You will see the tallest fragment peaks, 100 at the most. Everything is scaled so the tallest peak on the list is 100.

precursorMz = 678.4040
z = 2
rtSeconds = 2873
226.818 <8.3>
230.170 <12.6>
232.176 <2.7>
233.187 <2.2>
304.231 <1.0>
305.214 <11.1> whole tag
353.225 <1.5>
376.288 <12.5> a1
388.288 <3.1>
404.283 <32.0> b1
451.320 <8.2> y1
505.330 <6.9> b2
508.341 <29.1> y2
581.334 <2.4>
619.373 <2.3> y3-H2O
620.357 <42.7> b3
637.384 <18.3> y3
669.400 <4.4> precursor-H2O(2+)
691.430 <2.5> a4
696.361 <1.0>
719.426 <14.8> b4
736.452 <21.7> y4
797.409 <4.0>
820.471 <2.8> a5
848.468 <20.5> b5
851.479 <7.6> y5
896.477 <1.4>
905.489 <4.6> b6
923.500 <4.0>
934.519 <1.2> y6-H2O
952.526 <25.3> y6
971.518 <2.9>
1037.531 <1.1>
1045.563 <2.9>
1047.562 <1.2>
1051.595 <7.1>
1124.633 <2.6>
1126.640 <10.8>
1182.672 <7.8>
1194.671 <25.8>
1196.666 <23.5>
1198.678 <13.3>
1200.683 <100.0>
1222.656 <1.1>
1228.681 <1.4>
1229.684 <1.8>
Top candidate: [+304.2071]-VTDVEGK[+304.2071], very strong, 99%
Modifications: a TMTpro tag on the N-terminus and a TMTpro tag on K7
Theoretical neutral mass: 1354.7953 Da
Precursor error: -1.4 ppm
Bond coverage: 6 of 6
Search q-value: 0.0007

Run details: Protease: trypsin. Data acquired on Orbitrap Fusion Lumos.